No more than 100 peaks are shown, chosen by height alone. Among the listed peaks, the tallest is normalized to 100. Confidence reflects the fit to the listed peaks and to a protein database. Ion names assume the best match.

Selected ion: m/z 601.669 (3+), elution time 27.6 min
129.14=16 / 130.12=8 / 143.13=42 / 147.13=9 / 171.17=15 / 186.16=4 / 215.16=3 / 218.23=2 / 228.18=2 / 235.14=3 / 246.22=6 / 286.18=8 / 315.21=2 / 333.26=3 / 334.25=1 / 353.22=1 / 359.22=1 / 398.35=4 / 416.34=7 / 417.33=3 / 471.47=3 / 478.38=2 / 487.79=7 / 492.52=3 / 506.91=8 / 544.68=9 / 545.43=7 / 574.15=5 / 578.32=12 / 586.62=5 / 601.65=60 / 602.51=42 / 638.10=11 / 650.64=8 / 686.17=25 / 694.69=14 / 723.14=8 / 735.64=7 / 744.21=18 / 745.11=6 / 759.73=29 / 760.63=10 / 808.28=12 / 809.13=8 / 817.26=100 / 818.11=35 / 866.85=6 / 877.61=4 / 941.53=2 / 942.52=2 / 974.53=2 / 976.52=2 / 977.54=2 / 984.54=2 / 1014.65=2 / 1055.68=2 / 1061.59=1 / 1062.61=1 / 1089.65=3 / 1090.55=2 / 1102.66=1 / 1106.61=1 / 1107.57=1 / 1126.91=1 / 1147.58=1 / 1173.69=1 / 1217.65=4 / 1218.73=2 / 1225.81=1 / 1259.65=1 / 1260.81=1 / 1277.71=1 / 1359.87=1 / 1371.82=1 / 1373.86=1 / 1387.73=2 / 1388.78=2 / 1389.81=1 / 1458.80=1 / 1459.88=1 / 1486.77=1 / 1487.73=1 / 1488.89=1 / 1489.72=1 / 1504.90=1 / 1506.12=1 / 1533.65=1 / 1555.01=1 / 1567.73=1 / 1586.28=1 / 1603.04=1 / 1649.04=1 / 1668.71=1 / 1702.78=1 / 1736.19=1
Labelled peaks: y1-H2O+ at 129.14 | a2+ at 143.13 | y1+ at 147.13 | b2+ at 171.17 | y2+ at 246.22 | b3+ at 286.18 | y4-H2O+ at 398.35 | y4+ at 416.34 | y4+ isotope at 417.33 | b9++ at 492.52 | y13+++ at 506.91 | y15+++ at 578.32 | y11++ at 650.64 | y12++ at 686.17 | b12++ at 694.69 | b13++ at 723.14 | y13++ at 759.73 | y14-H2O++ or y14-NH3++ at 808.28 | y14++ at 817.26 | y15++ at 866.85 | y8+ at 877.61 | y9+ at 1014.65 | b11+ at 1259.65 | b12+ at 1387.73 | b12+ isotope at 1388.78
Top hit: AVDFAERHGYIKGIVK 99%
Modified residues: none | Theoretical neutral mass: 1801.9839 Da | Explained intensity: 53% | Cleavages seen: 13 of 15 | Measured neutral mass: 1801.985 Da | Order not shown by the fragments: E6-R7, Y10-I11

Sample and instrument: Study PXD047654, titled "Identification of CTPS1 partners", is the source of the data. Source organism: Homo sapiens. Experimental condition: strain: HEK293T; material: cells; extract: GFP-Trap immunoprecipitate, on-bead tryptic digest. Proteins were subjected to digestion with trypsin. Run on Orbitrap Fusion, fragmented with HCD. Expect fragment mass errors of up to 0.5 m/z.